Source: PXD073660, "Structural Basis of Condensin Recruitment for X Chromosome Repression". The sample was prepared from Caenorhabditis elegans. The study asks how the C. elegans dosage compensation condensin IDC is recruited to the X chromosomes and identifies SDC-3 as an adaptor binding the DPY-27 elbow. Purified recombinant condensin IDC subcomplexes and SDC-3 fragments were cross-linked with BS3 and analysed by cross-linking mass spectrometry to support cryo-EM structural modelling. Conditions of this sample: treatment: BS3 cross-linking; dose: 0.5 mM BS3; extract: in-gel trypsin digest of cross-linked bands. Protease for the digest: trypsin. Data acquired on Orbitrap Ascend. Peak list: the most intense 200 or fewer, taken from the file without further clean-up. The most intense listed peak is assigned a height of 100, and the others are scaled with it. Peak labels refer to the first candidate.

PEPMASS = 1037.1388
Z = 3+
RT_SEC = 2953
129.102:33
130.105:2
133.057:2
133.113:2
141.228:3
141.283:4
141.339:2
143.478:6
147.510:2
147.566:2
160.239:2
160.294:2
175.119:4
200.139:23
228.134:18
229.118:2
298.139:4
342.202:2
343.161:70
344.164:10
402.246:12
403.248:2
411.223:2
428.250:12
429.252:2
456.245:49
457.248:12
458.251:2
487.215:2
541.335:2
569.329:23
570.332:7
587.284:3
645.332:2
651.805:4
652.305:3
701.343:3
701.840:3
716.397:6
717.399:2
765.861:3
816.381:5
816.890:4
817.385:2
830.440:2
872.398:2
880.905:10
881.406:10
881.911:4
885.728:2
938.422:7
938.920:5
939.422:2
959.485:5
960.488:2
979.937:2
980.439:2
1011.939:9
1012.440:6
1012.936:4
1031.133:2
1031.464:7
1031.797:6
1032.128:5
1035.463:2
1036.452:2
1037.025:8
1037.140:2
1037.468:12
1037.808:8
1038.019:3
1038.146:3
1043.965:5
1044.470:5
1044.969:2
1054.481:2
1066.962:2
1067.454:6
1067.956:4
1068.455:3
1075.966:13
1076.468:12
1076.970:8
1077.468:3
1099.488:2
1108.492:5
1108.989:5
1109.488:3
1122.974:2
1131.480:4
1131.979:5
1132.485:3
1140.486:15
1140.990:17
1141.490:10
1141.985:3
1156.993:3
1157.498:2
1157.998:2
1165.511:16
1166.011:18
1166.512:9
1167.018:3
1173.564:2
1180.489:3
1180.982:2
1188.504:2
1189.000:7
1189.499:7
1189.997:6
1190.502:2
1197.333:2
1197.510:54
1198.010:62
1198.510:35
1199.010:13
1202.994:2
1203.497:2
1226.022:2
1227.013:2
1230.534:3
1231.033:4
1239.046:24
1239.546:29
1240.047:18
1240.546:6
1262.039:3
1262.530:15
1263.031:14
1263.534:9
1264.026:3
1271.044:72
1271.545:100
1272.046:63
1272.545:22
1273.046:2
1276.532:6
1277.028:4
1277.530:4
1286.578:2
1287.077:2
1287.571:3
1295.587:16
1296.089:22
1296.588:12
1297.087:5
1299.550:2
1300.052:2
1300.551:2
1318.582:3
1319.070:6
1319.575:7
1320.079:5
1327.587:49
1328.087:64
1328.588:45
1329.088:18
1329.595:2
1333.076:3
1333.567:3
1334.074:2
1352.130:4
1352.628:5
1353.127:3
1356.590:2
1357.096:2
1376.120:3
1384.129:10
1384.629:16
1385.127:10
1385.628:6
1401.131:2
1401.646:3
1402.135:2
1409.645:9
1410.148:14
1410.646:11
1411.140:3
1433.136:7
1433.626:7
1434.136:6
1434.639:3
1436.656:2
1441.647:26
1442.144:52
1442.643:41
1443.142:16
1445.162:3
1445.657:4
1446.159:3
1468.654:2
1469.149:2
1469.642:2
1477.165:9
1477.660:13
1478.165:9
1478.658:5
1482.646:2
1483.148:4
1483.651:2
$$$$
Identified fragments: y1 175.119; y3 402.246; y5 645.332; y9 1173.564; y9 2+ 587.284; y10 2+ 651.805; y11 2+ 701.343; y12 2+ 765.861; y13 2+ 816.381; y14 2+ 880.905; y15 2+ 938.422; y16 2+ 1011.939; y17 2+ 1075.966; y18 2+ 1140.486; y19 2+ 1197.510; y20 2+ 1271.044; y21 2+ 1327.587; y22 2+ 1384.129; y23 2+ 1441.647; y24 2+ 1477.165; b2 228.134; b3 343.161; b4 456.245; b5 569.329; b6 716.397; b7 830.440; b8 959.485; y14-NH3 2+ 872.398; y16-CH4SO 2+ 979.937; y17-CH4SO 2+ 1043.965; y17-H2O 2+ 1066.962; y17-NH3 2+ 1067.454; y18-CH4SO 2+ 1108.492; y18-H2O 2+ 1131.480; y19-CH4SO 2+ 1165.511; y19-H2O 2+ 1188.504; y19-NH3 2+ 1189.000; y20-CH4SO 2+ 1239.046; y20-H2O 2+ 1262.039; y20-NH3 2+ 1262.530; y21-CH4SO 2+ 1295.587; y21-H2O 2+ 1318.582; y21-NH3 2+ 1319.070; y22-CH4SO 2+ 1352.130; y23-CH4SO 2+ 1409.645; y23-NH3 2+ 1433.136; y24-CH4SO 2+ 1445.162; y24-NH3 2+ 1468.654; a1 129.102; a2 200.139; a4 428.250; a5 541.335; p-H2O 3+ 1031.133; p-NH3 3+ 1031.464; p 3+ 1037.140; int DI 229.118; int DIL 342.202; a1 13C 130.105; b3 13C 344.164; y3 13C 403.248; a4 13C 429.252; b4 13C 457.248; b4 13C2 458.251; b5 13C 570.332; y10 2+ 13C 652.305; y11 2+ 13C 701.840; b6 13C 717.399; y13 2+ 13C 816.890; y13 2+ 13C2 817.385; y14 2+ 13C 881.406; y14 2+ 13C2 881.911; y15 2+ 13C 938.920; y15 2+ 13C2 939.422; b8 13C 960.488; y16-CH4SO 2+ 13C 980.439; y16 2+ 13C 1012.440; y16 2+ 13C2 1012.936; p-NH3 3+ 13C 1031.797; p-NH3 3+ 13C2 1032.128; y17-CH4SO 2+ 13C 1044.470; y17-CH4SO 2+ 13C2 1044.969; y17-NH3 2+ 13C 1067.956; y17-NH3 2+ 13C2 1068.455; y17 2+ 13C 1076.468; y17 2+ 13C2 1076.970; y17 2+ 13C3 1077.468; y18-CH4SO 2+ 13C 1108.989; y18-CH4SO 2+ 13C2 1109.488; y18-H2O 2+ 13C 1131.979; y18-H2O 2+ 13C2 1132.485; y18 2+ 13C 1140.990; y18 2+ 13C2 1141.490; y18 2+ 13C3 1141.985; y19-CH4SO 2+ 13C 1166.011; y19-CH4SO 2+ 13C2 1166.512; y19-CH4SO 2+ 13C3 1167.018; y19-NH3 2+ 13C 1189.499; y19-NH3 2+ 13C2 1189.997; y19-NH3 2+ 13C3 1190.502; y19 2+ 13C 1198.010; y19 2+ 13C2 1198.510; y19 2+ 13C3 1199.010; y20-CH4SO 2+ 13C 1239.546; y20-CH4SO 2+ 13C2 1240.047; y20-CH4SO 2+ 13C3 1240.546; y20-NH3 2+ 13C 1263.031; y20-NH3 2+ 13C2 1263.534; y20-NH3 2+ 13C3 1264.026; y20 2+ 13C 1271.545; y20 2+ 13C2 1272.046; y20 2+ 13C3 1272.545; y21-CH4SO 2+ 13C 1296.089; y21-CH4SO 2+ 13C2 1296.588; y21-CH4SO 2+ 13C3 1297.087; y21-NH3 2+ 13C 1319.575; y21-NH3 2+ 13C2 1320.079; y21 2+ 13C 1328.087; y21 2+ 13C2 1328.588; y21 2+ 13C3 1329.088; y22-CH4SO 2+ 13C 1352.628; y22-CH4SO 2+ 13C2 1353.127; y22 2+ 13C 1384.629; y22 2+ 13C2 1385.127; y22 2+ 13C3 1385.628; y23-CH4SO 2+ 13C 1410.148; y23-CH4SO 2+ 13C2 1410.646; y23-CH4SO 2+ 13C3 1411.140; y23-NH3 2+ 13C 1433.626; y23-NH3 2+ 13C2 1434.136; y23-NH3 2+ 13C3 1434.639; y23 2+ 13C 1442.144; y23 2+ 13C2 1442.643; y23 2+ 13C3 1443.142; y24-CH4SO 2+ 13C 1445.657; y24-CH4SO 2+ 13C2 1446.159; y24-NH3 2+ 13C 1469.149; y24-NH3 2+ 13C2 1469.642; y24 2+ 13C 1477.660; y24 2+ 13C2 1478.165; y24 2+ 13C3 1478.658
ID: [Carbamidomethyl]-VADILFNEQM[Oxidation]DETEVEERNEQDVQR
Match confidence: 0.90
Alternative assignments: none
Formula: C127H201N37O52S
Theoretical neutral mass: 3108.3942 Da
Precursor error: +0.1 ppm
Explained intensity: 91%
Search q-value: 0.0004
Taxon: Caenorhabditis elegans
Neutral mass: 3108.395 Da
Order taken from the database: E17-E20, Q21-D22, V23-Q24